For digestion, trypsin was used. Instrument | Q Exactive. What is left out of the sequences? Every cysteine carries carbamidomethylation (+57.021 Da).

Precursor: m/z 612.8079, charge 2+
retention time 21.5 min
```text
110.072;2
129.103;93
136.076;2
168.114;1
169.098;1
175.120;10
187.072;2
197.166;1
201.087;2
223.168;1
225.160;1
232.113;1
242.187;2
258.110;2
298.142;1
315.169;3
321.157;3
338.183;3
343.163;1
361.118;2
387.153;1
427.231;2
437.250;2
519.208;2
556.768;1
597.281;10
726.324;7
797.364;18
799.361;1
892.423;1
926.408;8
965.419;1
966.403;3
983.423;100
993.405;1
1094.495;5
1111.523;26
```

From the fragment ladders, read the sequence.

At charge 2+, a precursor m/z of 612.8079 gives a neutral mass of 1223.601 Da.

Stepping through the y ions from the C-terminus, beginning from water plus a proton (19.018):
y1 175.120: +156.102 = R
y2 338.183: +163.063 = Y
y3 437.250: +99.067 = V
y4 597.281: +160.031 = C(+57.02)
y5 726.324: +129.043 = E
y6 797.364: +71.040 = A
y7 926.408: +129.044 = E
y8 983.423: +57.015 = G
y9 1111.523: +128.100 = K
Gap from the last y ion to MH+: 113.09 = L/I

The peptide comes out as IKGEAECVYR, calculated mass 1223.597 Da. The mass differences alone cannot distinguish L from I.

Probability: 99%
Peaks accounted for: 983.423 (y8), 1111.523 (y9), 797.364 (y6), 597.281 (y4), 175.120 (y1), 926.408 (y7), 726.324 (y5), 1094.495 (y9-NH3), 315.169 (KGE internal), 338.183 (y2), 321.157 (y2-NH3), 966.403 (y8-NH3), 361.118 (AEC internal), 136.076 (imm. Y), 242.187 (b2), 201.087 (EA internal), 258.110 (GEA internal), 187.072 (GE internal), 437.250 (y3), 965.419 (y8-H2O), 225.160 (b2-NH3), 387.153 (GEAE internal)